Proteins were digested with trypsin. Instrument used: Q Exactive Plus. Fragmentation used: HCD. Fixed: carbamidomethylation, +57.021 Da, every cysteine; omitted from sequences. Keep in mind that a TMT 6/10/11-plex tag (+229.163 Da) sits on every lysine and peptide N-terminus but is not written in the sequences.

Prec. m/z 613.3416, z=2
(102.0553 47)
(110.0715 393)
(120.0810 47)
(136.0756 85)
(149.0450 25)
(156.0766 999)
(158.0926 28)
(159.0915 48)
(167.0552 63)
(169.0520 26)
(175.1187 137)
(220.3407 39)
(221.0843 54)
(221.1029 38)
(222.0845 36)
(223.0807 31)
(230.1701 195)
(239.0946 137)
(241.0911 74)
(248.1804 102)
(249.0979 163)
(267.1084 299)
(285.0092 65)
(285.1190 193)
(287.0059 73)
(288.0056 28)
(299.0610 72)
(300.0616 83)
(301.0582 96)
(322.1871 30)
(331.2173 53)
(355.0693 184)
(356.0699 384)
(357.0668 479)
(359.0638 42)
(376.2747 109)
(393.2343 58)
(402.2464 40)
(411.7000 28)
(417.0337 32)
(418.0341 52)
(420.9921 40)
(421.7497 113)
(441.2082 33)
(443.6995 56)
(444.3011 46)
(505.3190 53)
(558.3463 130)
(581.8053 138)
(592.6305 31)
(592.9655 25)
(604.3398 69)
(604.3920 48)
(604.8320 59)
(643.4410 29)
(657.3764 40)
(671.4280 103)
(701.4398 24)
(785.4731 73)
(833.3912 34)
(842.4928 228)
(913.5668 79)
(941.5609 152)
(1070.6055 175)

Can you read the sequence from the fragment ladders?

Precursor (2+) at m/z 613.3416: neutral mass 1224.669 Da.

With water plus a proton (19.018) as the starting point, the y ladder from the C-terminus reads:
y1 156.0766: +137.0588 = H
y2 285.1190: +129.0424 = E
y 441.2082: +156.0892 = a gap that could be R, or G + V
Remainder from the last y ion to MH+: 784.47 = residues left unassigned

We read the b series from the N-terminus, starting from a proton (1.007):
b1 331.2173: +330.2100 = T with the terminal +229.16
b2 444.3011: +113.0838 = L/I
b3 558.3463: +114.0452 = N
b4 671.4280: +113.0817 = L/I
b5 785.4731: +114.0451 = N
b6 842.4928: +57.0197 = G
b7 941.5609: +99.0681 = V
b8 1070.6055: +129.0446 = E
Last b ion to whole peptide (MH+, less water): 137.06 = H

Peptide: TLNINGVEH | calculated mass: 1224.667 Da. The ladders do not distinguish L from I.

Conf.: high, 99%
Assignments:
156.0766,y1
110.0715,imm(H)
267.1084,y2-H2O
842.4928,b6
230.1701,cleaved tag
285.1190,y2
1070.6055,b8
941.5609,b7
558.3463,b3
671.4280,b4
913.5668,a7
785.4731,b5
604.3398,precursor-H2O++
604.8320,precursor-NH3++
331.2173,b1
102.0553,imm(E)
444.3011,b2
441.2082,y4